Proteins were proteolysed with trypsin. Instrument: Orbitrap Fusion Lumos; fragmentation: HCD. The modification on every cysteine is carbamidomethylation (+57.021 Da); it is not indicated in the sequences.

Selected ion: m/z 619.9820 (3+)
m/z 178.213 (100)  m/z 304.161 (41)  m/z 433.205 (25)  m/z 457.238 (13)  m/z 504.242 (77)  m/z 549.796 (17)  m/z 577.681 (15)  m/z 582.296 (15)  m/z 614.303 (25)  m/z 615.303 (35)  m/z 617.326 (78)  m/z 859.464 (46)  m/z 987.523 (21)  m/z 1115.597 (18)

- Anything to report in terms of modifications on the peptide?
  Yes, the peptide bears a diglycine remnant of ubiquitin on K9.

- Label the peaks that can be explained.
  617.326 (y5), 504.242 (y4), 859.464 (y6), 304.161 (y2), 615.303 (b5), 614.303 (p-NH3^3), 433.205 (y3), 987.523 (y7)

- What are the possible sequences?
  KEEEVQQQK(gg)LAEER, probability 99%